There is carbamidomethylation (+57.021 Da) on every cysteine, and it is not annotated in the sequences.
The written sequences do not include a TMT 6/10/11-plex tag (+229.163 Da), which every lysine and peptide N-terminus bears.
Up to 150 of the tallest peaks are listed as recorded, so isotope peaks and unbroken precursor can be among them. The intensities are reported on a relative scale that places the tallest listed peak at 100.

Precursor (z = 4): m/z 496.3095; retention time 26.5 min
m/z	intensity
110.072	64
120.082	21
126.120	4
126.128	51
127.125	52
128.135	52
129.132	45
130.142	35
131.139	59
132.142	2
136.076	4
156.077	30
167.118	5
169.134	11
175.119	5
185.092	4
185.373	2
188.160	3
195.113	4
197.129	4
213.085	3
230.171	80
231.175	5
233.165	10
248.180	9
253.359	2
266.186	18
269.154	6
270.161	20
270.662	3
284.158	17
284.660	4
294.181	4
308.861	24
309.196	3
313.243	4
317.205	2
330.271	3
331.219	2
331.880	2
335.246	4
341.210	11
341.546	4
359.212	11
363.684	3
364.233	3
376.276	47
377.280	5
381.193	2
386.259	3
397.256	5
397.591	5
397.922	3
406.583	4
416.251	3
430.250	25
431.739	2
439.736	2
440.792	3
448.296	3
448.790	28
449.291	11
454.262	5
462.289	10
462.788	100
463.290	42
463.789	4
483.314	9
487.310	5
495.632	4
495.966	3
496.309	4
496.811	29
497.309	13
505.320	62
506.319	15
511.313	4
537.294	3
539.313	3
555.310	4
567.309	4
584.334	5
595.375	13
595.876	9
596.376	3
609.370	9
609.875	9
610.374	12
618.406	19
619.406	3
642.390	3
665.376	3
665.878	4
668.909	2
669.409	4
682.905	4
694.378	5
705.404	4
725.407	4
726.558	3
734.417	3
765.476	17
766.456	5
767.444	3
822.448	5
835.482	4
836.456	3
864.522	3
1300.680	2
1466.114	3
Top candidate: EAHKPPVFIEK
P(correct): 99%
Mods: only the fixed ones; Calculated mass: 1981.1969 Da; Error: +6.0 ppm; Matched intensity: 72%; Bonds covered: 9 of 10; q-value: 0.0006; From protein: Palladin (PALLD, Q8WX93); Measured neutral mass: 1981.209 Da
Annotated peaks: imm H (110.07) | imm F (120.08) | tag reporter (126.12) | tag reporter (126.13) | tag reporter (127.13) | tag reporter (128.14) | tag reporter (129.13) | tag reporter (130.14) | tag reporter (131.14) | tag reporter+i (132.14) | PP-28 internal (167.12) | PV-28 internal (169.13) | PP internal (195.11) | PV internal (197.13) | cleaved tag (230.17) | cleaved tag+i (231.18) | b3(2+) (284.16) | b3(2+)+i (284.66) | PPV internal (294.18) | b4(3+) (308.86) | b4(3+)+i (309.20) | a1 (331.22) | b5(3+) (341.21) | b5(3+)+i (341.55) | b1 (359.21) | y1 (376.28) | y1+i (377.28) | b7(3+) (406.58) | b2 (430.25) | b4(2+) (462.79) | b4(2+)+i (463.29) | b4(2+)+2i (463.79) | y2-18 (487.31) | p(4+) (496.31) | y2 (505.32) | y2+i (506.32) | b5(2+) (511.31) | a3 (539.31) | b3 (567.31) | b7(2+) (609.37) | b7(2+)+i (609.88) | b7(2+)+2i (610.37) | y3 (618.41) | y3+i (619.41) | b8(2+) (682.91) | y4 (765.48)

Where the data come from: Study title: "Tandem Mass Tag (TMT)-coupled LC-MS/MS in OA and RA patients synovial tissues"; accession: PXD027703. This one is from Homo sapiens. Experimental condition: run type: fraction series; material: synovial tissue; mixed groups: rheumatoid arthritis pools and osteoarthritis pools; extract: high pH reversed-phase peptide fraction. Proteins were subjected to digestion with trypsin. Instrument: Q Exactive, HCD.